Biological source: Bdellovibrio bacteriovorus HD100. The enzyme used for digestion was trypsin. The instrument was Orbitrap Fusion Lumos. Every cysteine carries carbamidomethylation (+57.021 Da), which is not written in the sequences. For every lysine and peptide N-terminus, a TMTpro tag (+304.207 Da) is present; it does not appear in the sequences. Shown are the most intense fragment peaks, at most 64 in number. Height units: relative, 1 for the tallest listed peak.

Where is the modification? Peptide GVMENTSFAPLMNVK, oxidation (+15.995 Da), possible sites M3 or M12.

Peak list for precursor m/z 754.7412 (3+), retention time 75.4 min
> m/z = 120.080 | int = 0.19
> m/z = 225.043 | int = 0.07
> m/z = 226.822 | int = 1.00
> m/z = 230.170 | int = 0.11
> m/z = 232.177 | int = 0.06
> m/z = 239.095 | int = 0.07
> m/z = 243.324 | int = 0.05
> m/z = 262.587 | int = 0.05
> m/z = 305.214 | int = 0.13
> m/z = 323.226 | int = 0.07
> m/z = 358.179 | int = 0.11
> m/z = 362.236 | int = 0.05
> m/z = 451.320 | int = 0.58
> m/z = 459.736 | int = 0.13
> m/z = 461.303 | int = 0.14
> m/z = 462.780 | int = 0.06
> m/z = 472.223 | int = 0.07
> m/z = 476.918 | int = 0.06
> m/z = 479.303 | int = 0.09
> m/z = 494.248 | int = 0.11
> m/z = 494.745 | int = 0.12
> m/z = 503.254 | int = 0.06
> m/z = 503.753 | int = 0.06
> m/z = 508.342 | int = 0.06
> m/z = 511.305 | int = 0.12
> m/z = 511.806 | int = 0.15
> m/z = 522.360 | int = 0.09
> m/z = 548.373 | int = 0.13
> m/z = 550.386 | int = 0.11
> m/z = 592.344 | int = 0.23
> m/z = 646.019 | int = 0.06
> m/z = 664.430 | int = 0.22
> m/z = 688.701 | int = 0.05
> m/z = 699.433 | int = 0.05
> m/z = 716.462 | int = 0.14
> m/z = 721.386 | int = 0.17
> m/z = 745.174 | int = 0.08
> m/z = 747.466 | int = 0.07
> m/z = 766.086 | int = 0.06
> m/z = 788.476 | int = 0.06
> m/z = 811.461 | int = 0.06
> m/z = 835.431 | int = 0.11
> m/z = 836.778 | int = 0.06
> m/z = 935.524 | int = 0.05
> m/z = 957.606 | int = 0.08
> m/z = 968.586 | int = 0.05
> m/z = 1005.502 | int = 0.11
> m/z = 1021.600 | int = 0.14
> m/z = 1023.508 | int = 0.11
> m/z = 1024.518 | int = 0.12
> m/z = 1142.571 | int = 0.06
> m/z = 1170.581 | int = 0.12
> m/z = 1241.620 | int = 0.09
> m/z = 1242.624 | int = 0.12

ion(s): b3 at 592.344, b4 at 721.386 and y6 at 1021.600 | fits: M12 | does not fit: M3. GVMENTSFAPLM[Oxidation]NVK, with M12 as the site.

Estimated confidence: very strong
Fragment ions: 120.080 [imm. F], 305.214 [intact tag], 358.179 [internal-PLM[Oxidation]], 362.236 [b1], 451.320 [y1], 461.303 [b2], 462.780 [y5++], 472.223 [internal-PLM[Oxidation]N], 479.303 [y6-CH4SO++], 511.305 [y6++], 511.806 [y6++ M+1], 550.386 [y2], 592.344 [b3], 664.430 [y3], 721.386 [b4], 747.466 [y4-CH4SO], 811.461 [y4], 835.431 [b5], 957.606 [y6-CH4SO], 1005.502 [b7-H2O], 1021.600 [y6], 1023.508 [b7], 1024.518 [b7 M+1], 1170.581 [b8], 1241.620 [b9], 1242.624 [b9 M+1]